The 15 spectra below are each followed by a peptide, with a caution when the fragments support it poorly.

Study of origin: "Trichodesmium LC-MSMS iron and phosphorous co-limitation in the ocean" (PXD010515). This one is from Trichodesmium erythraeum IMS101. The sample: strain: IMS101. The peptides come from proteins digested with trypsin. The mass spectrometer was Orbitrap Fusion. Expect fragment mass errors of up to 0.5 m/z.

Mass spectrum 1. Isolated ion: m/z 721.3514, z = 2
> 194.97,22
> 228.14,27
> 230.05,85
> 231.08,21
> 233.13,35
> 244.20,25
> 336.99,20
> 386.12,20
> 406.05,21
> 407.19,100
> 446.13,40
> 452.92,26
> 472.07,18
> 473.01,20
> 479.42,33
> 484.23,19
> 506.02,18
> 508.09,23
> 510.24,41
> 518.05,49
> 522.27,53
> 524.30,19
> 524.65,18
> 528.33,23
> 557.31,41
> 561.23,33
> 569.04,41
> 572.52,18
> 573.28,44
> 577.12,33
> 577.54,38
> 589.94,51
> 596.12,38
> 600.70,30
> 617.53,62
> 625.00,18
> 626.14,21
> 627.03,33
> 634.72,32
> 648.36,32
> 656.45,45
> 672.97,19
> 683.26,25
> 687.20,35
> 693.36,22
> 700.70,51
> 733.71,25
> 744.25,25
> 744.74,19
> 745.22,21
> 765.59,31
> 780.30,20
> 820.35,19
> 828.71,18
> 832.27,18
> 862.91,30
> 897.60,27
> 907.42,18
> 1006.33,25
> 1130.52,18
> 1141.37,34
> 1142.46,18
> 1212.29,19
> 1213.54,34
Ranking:
  TQATDSGFVQPYK 0.90
Mods: none
Elemental formula: C64H96N16O22
Share of listed intensity explained: 13%
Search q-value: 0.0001
Identified fragments:
y3 407.19
b2 230.05
y10 1141.37
y10 isotope 1142.46
b9 907.42

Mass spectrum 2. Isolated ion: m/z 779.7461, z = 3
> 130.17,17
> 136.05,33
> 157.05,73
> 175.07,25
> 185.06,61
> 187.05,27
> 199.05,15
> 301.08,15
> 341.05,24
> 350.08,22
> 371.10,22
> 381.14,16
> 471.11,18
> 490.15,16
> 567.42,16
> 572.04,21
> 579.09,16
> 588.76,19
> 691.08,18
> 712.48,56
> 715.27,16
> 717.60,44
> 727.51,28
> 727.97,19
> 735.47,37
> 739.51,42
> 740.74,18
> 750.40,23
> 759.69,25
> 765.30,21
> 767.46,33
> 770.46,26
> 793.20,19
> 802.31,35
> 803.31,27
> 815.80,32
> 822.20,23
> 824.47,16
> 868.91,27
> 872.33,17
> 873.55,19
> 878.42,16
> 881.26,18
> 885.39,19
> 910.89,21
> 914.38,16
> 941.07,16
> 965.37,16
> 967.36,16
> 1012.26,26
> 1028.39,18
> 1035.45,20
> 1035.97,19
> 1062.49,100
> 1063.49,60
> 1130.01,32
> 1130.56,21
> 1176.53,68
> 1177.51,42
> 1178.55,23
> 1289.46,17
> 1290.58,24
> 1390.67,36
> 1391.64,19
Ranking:
  AIADYTQALTINPSYNLANKR 0.99
Mods: none
Elemental formula: C103H165N29O33
Share of listed intensity explained: 37%
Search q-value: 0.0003
Identified fragments:
y9 1062.49
a2 or y1-H2O 157.05
y10 1176.53
b2 185.06
y9 isotope 1063.49
y10 isotope 1177.51
y12 1390.67
immonium Y 136.05
b16++ 868.91
y1 175.07
b4 371.10
y12 isotope 1391.64
y10++ 588.76
y7 878.42
y8 965.37
y6 715.27
y5++ 301.08

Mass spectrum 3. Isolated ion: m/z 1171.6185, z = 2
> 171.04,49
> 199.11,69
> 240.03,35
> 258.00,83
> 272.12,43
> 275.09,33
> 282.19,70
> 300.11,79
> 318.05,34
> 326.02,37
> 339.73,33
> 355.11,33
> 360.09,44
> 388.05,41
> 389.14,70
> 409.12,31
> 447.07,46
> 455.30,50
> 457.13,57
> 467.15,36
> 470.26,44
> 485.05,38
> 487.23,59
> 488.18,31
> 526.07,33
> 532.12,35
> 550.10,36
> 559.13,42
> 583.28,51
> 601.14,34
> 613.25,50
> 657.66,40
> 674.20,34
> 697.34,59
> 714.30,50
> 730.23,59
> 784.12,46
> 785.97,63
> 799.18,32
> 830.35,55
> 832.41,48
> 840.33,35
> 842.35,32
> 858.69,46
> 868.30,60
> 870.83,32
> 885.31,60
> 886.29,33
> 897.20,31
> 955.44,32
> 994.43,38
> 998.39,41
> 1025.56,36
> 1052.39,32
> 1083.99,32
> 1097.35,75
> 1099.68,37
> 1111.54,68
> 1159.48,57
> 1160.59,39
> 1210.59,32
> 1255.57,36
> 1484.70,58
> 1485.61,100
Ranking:
  VVTIGMEQPDISTEQNIVIQK 0.99
Mods: none
Elemental formula: C101H172N26O35S
Share of listed intensity explained: 30%
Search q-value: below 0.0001
Identified fragments:
b3 300.11
b2 199.11
b7 730.23
y4 487.23
y13 1484.70
y10 1159.48
b6-H2O 583.28
y6 714.30
a2 171.04
b5 470.26
a3 272.12
y3 388.05
y10 isotope 1160.59
b8-H2O 840.33
b6 601.14
y2 275.09
y7 842.35
b9 955.44
b10-H2O 1052.39

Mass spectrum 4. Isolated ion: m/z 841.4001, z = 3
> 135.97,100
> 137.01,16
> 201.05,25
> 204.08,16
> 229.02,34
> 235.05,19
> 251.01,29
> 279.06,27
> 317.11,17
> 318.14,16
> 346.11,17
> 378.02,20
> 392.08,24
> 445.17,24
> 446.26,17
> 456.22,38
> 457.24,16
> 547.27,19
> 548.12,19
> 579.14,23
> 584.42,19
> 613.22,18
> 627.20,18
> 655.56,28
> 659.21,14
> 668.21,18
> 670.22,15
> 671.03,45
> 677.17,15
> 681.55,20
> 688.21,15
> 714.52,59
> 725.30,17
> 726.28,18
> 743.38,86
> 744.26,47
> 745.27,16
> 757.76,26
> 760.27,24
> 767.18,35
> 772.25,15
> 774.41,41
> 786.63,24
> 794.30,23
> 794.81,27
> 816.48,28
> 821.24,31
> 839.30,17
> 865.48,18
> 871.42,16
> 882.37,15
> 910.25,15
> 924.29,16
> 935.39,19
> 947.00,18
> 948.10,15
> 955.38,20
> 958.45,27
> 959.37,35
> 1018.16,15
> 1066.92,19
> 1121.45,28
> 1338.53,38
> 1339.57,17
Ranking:
  LDYVDAEESYSEYSKPVTEIGK 0.99
Mods: none
Elemental formula: C112H168N24O42
Share of listed intensity explained: 36%
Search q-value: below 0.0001
Identified fragments:
immonium Y 135.97
y7 743.38
y7 isotope 744.26
y17++ 959.37
b2 229.02
y10 1121.45
y9 958.45
y14++ 794.81
a2 201.05
b3 392.08
y5 547.27
b8 935.39
y7-NH3 726.28
y3 317.11
y7-H2O 725.30
y2 204.08
y8 871.42
b6 677.17
b6-H2O 659.21

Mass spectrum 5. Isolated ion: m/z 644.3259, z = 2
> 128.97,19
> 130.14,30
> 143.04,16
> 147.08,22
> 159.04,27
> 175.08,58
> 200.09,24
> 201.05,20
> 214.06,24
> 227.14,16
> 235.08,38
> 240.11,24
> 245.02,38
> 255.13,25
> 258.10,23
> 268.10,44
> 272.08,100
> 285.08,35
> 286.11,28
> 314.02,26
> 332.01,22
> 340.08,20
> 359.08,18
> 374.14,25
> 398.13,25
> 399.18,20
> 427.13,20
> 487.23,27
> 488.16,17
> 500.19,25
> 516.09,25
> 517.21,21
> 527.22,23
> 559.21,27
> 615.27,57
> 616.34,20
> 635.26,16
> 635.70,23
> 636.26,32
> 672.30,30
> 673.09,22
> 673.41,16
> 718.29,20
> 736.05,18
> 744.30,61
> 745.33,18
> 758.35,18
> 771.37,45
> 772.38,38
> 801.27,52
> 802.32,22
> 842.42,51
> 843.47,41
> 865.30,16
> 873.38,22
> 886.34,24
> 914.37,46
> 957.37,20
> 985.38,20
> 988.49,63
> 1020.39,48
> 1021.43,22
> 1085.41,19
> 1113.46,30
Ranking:
  [Gln->pyro-Glu]-QRFEEQIAQR 0.99
Mods: cyclisation to pyroglutamate on the N-terminus
Elemental formula: C55H86N18O18
Share of listed intensity explained: 42%
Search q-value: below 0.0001
Identified fragments:
y6 744.30
y1 175.08
y5 615.27
b6 801.27
y8 1020.39
b7 914.37
b2 268.10
y2-H2O 285.08
precursor-NH3++ 636.26
b9 1113.46
y4 487.23
y3 374.14
b3-NH3 398.13
a4 516.09
a7 886.34
a2 240.11
b4-NH3 527.22
y8 isotope 1021.43
y7 873.38
b6 isotope 802.32
a8 957.37
y5 isotope 616.34
b8 985.38
y6 isotope 745.33
precursor-H2O++ 635.26

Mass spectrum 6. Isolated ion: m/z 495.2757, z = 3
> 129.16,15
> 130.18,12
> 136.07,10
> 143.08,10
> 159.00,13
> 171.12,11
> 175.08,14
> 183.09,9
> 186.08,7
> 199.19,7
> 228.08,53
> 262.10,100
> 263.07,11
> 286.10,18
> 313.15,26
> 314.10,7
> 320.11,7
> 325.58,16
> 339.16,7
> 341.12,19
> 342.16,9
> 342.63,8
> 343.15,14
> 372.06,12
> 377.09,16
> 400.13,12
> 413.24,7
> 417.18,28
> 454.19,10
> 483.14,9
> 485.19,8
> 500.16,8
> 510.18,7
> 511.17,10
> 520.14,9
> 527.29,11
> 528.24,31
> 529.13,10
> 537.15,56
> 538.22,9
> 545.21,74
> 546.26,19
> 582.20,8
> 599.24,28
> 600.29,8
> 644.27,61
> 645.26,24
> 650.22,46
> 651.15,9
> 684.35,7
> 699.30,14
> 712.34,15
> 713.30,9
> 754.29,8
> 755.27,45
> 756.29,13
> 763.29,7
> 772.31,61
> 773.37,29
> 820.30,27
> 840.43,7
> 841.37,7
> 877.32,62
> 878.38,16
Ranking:
  VKGQWIQVQNQR 0.99
Mods: none
Elemental formula: C65H106N22O18
Share of listed intensity explained: 39%
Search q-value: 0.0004
Identified fragments:
y4 545.21
y5 644.27
y6 772.31
b2 228.08
y6 isotope 773.37
y3 417.18
b5 599.24
y5 isotope 645.26
y4 isotope 546.26
y2-NH3 286.10
b6 712.34
y1 175.08
immonium W 159.00
y3-NH3 400.13
b3++ 143.08
b6 isotope 713.30
b5-NH3 or b10-H2O++ 582.20
b7 840.43
b4 413.24

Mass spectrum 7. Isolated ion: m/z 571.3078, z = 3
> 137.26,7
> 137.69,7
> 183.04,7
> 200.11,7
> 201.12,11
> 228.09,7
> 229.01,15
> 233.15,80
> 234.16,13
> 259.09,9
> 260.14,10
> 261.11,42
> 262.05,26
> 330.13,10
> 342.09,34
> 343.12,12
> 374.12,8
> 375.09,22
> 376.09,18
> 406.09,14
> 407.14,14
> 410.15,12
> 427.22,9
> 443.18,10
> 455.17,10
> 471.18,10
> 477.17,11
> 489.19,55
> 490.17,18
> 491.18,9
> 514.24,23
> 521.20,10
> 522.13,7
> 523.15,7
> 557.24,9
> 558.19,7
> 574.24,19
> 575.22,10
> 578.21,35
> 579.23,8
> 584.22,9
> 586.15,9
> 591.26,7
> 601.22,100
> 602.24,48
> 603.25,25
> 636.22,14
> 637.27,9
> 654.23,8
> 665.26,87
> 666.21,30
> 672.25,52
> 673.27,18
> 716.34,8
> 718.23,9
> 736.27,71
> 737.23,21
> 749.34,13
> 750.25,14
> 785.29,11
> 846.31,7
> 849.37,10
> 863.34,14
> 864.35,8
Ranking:
  FILDIFNLASGNM[Oxidation]LK 0.99
Mods: oxidation on M13
Elemental formula: C79H126N18O22S
Share of listed intensity explained: 46%
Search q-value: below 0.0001
Identified fragments:
y6 665.26
a2 233.15
y7 736.27
b4 489.19
b2 261.11
y5 578.21
y6 isotope 666.21
y7 isotope 737.23
a5 574.24
b4 isotope 490.17
b7 863.34
y3 407.14
b6 749.34
y8 849.37
y4 521.20
y2 260.14
b4-H2O 471.18
b5-H2O 584.22
y5 isotope 579.23
b3 374.12
b7 isotope 864.35
b7-NH3 846.31

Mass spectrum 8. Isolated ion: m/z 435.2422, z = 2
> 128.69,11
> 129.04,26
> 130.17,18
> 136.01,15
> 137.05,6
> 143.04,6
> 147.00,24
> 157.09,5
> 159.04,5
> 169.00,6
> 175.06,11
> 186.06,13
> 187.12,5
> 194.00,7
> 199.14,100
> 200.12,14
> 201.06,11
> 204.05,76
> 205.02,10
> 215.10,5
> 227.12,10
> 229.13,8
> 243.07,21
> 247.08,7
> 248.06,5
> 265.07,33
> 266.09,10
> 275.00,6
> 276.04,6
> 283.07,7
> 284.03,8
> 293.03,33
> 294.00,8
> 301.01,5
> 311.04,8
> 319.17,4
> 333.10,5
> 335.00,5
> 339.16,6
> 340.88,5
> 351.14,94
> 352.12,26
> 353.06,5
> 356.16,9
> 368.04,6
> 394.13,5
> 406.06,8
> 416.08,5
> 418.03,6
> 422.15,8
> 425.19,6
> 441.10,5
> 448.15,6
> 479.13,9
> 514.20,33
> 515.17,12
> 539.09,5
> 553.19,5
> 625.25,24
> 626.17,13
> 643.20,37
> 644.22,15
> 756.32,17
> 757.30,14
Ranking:
  LIEYFGK 0.99
Mods: none
Elemental formula: C43H64N8O11
Share of listed intensity explained: 57%
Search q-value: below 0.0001
Identified fragments:
a2 199.14
y3 351.14
y2 204.05
y5 643.20
y4 514.20
y1-H2O 129.04
y3 isotope 352.12
y5-H2O 625.25
y1 147.00
y6 756.32
y5 isotope 644.22
immonium Y 136.01
y2-H2O 186.06
y4 isotope 515.17
b2 227.12
b3 356.16
y3-H2O 333.10

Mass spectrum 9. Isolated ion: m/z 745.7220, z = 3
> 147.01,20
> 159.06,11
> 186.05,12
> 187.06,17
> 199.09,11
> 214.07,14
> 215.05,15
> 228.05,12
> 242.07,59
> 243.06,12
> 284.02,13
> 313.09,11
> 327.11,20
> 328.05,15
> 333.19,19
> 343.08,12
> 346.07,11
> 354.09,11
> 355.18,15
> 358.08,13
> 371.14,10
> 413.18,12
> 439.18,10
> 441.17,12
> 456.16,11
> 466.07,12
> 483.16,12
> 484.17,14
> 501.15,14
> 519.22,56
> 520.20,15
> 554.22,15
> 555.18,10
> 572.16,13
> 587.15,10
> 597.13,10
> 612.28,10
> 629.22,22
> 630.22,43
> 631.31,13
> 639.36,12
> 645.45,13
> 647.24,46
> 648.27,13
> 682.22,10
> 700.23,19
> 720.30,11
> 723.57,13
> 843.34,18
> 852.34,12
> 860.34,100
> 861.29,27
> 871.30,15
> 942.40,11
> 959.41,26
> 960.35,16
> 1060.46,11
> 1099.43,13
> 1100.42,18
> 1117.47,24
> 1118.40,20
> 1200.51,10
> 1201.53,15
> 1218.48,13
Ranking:
  AGLLEDTLGFTGTVNVQGESVK 0.99
Mods: none
Elemental formula: C97H159N25O35
Share of listed intensity explained: 61%
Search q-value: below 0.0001
Identified fragments:
y8 860.34
b3 242.07
y5 519.22
y6 647.24
y6-NH3 or b13-H2O++ 630.22
y8 isotope 861.29
y9 959.41
y11 1117.47
y6-H2O 629.22
a4 327.11
y1 147.01
y3 333.19
b7 700.23
y8-NH3 843.34
y9 isotope 960.35
y12-NH3 1201.53
b4 355.18
y5 isotope 520.20
b5 484.17
y5-H2O 501.15
a3 214.07
y6 isotope 648.27
y12 1218.48
b9-H2O 852.34
y2-H2O 228.05
y10 1060.46
a5 456.16
y9-NH3 942.40
b7-H2O 682.22

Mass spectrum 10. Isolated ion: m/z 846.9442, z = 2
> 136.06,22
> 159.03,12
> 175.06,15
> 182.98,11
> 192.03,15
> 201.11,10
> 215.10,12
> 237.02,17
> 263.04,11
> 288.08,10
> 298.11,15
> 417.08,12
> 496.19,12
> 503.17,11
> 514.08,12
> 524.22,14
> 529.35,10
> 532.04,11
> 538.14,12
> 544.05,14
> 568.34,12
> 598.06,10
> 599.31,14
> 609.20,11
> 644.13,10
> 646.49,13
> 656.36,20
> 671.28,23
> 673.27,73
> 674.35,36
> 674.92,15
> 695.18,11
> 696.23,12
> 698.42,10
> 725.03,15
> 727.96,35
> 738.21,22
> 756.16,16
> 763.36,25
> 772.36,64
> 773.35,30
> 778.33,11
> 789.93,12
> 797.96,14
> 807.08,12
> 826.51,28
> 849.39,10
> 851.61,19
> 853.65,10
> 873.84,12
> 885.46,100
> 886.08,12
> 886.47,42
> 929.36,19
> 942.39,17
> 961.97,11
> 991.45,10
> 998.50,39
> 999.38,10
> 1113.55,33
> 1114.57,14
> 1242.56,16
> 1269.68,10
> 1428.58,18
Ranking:
  YTGEEDILVGLLQSR 0.99
Mods: none
Elemental formula: C74H121N19O26
Share of listed intensity explained: 43%
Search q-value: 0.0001
Identified fragments:
y8 885.46
y6 673.27
y7 772.36
y9 998.50
y6 isotope 674.35
y10 1113.55
y7 isotope 773.35
y6-NH3 656.36
y13 1428.58
a2 237.02
y11 1242.56
y1 175.06
y10 isotope 1114.57
y5-NH3 599.31
y4 503.17
b6 695.18
y9 isotope 999.38

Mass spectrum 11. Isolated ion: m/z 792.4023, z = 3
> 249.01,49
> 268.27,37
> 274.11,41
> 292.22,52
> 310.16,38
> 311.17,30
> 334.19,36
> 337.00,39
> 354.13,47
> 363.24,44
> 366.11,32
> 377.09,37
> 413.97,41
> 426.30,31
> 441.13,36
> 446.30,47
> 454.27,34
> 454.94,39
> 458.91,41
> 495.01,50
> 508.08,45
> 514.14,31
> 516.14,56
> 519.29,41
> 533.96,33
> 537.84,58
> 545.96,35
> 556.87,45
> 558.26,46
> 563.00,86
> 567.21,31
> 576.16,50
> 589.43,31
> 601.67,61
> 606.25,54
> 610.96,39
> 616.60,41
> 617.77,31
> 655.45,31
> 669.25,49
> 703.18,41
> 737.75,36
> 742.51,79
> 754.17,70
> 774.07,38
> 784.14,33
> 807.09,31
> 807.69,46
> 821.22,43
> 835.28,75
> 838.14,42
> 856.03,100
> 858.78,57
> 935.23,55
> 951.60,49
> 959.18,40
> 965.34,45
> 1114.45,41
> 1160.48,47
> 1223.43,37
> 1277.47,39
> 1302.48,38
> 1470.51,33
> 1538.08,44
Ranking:
  FLLSQAAVSLENAMLHSSAEEK 0.60
Identified fragments:
y16++ 858.78
y21++ 1114.45
b5 589.43

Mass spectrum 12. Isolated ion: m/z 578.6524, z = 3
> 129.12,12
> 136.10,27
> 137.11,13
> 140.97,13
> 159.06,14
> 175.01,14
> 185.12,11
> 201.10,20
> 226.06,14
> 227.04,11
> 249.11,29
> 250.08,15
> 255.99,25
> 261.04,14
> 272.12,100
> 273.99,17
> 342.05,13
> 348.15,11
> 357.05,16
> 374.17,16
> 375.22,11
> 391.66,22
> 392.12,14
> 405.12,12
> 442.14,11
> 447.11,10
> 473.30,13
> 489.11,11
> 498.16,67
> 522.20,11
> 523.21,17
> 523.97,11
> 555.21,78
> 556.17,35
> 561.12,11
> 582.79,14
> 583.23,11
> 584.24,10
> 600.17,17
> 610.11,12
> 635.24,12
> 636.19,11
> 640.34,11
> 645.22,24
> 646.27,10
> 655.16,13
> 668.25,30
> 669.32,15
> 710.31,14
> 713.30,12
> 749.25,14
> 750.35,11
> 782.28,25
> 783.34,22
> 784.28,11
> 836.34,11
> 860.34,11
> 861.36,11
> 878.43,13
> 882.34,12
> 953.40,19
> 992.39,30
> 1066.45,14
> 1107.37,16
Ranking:
  AVKPDELEALIGPEPR 0.99
Mods: none
Elemental formula: C77H128N20O25
Share of listed intensity explained: 38%
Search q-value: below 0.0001
Identified fragments:
y2 272.12
y5 555.21
y4 498.16
y5 isotope 556.17
y6 668.25
y14++ 782.28
y3++ 201.10
b9 953.40
y6 isotope 669.32
b10 1066.45
y1 175.01
b8 882.34
b8++ 442.14
b6 640.34

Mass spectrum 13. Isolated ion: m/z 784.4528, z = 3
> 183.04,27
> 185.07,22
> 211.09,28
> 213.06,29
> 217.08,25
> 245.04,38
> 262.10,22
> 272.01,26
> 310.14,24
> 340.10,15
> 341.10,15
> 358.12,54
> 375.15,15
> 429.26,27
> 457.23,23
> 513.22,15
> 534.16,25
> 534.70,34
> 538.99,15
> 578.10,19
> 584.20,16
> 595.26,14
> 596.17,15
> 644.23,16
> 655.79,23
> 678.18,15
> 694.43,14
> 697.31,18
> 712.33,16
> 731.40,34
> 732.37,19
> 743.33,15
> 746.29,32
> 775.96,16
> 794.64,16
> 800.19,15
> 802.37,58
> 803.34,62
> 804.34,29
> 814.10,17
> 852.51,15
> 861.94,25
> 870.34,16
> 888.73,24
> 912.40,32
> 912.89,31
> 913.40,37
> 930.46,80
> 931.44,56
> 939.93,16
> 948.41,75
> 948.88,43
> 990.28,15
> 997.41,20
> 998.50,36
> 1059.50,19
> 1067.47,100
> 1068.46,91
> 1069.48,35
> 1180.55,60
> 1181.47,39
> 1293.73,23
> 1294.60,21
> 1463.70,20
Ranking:
  FPLVATGTTGLLLHQATGVVLSR 0.99
Mods: none
Elemental formula: C107H179N29O30
Share of listed intensity explained: 50%
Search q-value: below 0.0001
Identified fragments:
y10 1067.47
y9 930.46
y19++ 948.41
y11 1180.55
y8 802.37
y9 isotope 931.44
b3 358.12
y11 isotope 1181.47
b2 245.04
y9-NH3 913.40
y10++ 534.70
y7 731.40
y18++ 912.40
a2 217.08
y17++ or b17++ 861.94
y12 1293.73
b4 457.23
y2 262.10
y12 isotope 1294.60
y20++ 997.41
y14 1463.70
b9-H2O 870.34
b3-H2O 340.10
b17-H2O++ 852.51
y3 375.15

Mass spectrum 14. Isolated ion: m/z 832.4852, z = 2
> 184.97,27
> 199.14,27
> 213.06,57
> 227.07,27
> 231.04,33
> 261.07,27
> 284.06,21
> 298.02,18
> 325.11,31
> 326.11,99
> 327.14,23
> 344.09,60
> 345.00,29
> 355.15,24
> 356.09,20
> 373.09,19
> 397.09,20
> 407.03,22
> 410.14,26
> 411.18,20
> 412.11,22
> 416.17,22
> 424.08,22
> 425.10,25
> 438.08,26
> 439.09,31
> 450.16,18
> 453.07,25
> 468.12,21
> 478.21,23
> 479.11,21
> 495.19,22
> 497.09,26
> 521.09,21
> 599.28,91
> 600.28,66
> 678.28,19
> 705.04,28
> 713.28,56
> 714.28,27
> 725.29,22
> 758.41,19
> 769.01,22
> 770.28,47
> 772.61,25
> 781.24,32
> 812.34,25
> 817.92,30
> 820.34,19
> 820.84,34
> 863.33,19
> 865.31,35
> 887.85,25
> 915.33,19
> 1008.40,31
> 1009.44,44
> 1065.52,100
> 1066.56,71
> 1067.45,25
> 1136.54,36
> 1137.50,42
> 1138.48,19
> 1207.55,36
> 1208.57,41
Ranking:
  ETLIAAGPVVNPLIEK 0.99
Mods: none
Elemental formula: C76H130N18O23
Share of listed intensity explained: 38%
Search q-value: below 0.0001
Identified fragments:
y10 1065.52
b3-H2O 326.11
y5 or b6 599.28
y10 isotope 1066.56
b3 344.09
b2-H2O 213.06
y6 713.28
y11 1136.54
y12 1207.55
b2 231.04
y9 1008.40
b4-H2O 439.09
y6 isotope 714.28
y7 812.34
a8 725.29

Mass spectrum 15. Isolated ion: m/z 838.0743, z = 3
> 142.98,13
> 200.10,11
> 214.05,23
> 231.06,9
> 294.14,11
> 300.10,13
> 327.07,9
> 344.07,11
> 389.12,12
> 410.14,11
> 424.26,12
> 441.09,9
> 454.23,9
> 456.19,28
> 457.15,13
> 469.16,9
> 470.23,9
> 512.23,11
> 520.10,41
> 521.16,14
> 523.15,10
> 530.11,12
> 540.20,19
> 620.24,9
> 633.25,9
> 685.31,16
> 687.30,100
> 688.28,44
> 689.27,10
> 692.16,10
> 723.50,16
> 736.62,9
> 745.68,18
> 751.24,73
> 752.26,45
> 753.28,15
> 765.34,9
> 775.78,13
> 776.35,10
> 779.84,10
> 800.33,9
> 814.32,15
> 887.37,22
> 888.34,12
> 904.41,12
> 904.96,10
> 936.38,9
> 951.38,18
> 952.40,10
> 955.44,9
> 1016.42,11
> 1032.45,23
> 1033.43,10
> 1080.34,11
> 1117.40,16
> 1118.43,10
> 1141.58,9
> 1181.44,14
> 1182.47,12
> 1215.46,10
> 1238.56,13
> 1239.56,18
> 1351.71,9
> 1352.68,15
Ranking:
  SKQDLIEMEGTVTESLPNAM[Oxidation]FR 0.90
Mods: oxidation on M20
Elemental formula: C106H174N28O38S2
Share of listed intensity explained: 27%
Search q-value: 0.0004
Identified fragments:
y6 751.24
y6 isotope 752.26
y4 540.20
y8 951.38
b6 685.31
b7 814.32
y10 1181.44
y10 isotope 1182.47
y9 1080.34
b3 344.07
y8 isotope 952.40
y4-NH3 523.15
b4-H2O 441.09
b3-NH3 327.07
y3 469.16